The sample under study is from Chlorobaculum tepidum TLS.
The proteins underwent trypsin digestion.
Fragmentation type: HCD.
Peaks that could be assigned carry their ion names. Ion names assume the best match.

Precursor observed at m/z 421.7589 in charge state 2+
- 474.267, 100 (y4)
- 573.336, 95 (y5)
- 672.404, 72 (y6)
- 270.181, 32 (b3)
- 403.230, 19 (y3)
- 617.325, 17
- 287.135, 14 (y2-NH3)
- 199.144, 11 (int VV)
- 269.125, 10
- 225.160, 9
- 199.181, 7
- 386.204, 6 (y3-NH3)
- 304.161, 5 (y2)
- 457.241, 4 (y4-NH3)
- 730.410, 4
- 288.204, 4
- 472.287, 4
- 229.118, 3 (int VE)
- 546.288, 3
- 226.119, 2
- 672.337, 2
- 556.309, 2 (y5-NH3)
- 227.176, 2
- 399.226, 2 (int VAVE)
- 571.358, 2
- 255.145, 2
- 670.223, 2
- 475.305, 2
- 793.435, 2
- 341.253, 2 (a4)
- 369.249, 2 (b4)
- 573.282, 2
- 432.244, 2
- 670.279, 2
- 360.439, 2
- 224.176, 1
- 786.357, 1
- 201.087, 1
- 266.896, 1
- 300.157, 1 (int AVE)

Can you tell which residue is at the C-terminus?
Arginine, i.e. R.

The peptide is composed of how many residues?
A total of 8 residues.

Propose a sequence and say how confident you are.
GIVVAVER
ID confidence: 99%

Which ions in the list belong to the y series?
y2, y3, y4, y5 and y6.

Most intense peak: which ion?
The peak at m/z 474.267 comes from y4, that is, the last 4 residues (AVER), charge 1+.

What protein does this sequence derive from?
Small ribosomal subunit protein uS17 (rpsQ, Q8KAI1), residues 26 to 33.